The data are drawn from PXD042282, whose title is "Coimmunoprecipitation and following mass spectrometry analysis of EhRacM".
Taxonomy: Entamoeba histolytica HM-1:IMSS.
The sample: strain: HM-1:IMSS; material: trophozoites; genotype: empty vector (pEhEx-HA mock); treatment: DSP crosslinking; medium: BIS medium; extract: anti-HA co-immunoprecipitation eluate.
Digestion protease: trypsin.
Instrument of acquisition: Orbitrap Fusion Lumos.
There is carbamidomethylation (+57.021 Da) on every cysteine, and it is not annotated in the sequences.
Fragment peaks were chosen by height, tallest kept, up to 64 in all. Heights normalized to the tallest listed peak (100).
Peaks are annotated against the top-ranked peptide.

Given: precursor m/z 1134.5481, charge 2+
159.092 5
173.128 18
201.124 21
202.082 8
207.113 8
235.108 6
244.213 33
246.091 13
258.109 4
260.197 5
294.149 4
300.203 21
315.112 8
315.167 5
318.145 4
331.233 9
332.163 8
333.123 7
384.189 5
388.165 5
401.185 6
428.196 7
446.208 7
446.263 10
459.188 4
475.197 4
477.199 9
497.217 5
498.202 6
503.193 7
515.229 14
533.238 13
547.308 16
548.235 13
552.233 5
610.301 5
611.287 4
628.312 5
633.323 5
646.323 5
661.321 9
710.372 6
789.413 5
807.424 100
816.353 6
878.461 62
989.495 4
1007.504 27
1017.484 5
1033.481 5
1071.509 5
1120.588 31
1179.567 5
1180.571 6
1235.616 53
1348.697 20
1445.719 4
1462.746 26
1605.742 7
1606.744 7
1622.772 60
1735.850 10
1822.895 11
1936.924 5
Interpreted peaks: 260.197 y2 +LK, 331.233 y3 +A, 446.263 y4 +D, 547.308 y5 +T, 710.372 y6 +Y, 807.424 y7 +P, 878.461 y8 +A, 1007.504 y9 +E, 1120.588 y10 +L, 1235.616 y11 +D, 1348.697 y12 +L, 1462.746 y13 +N, 1622.772 y14 +C, 1735.850 y15 +I, 1822.895 y16 +S, 1936.924 y17 +N, 201.124 b2 +SL, 332.163 b3 +M, 446.208 b4 +N, 533.238 b5 +S, 646.323 b6 +I, 1033.481 b9 +CNL, 789.413 y7-H2O, 989.495 y9-H2O, 1445.719 y13-NH3, 1605.742 y14-NH3, 428.196 b4-H2O, 515.229 b5-H2O, 628.312 b6-H2O, 173.128 a2, 202.082 internal-NS, 246.091 internal-MN, 315.112 internal-MNS-H2O, 315.167 internal-NSI, 333.123 internal-MNS, 388.165 internal-ICN, 475.197 internal-NSIC, 477.199 internal-PYTD, 503.193 internal-CNLD, 548.235 internal-PYTDA, 661.321 internal-PYTDAL, 1606.744 y14-NH3 13C
Ranking:
* SLMNSICNLDLEAPYTDALK | near certain, 99%
Mods: only the fixed ones | Monoisotopic mass: 2267.0814 Da | Mass error: +0.1 ppm | Share of listed intensity explained: 81% | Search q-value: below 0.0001 | Protein match: Alpha-1,4 glucan phosphorylase (EHI_138380, C4M3I0) | Organism: Entamoeba histolytica | Neutral mass: 2267.082 Da | Order taken from the database: S1-L2, L19-K20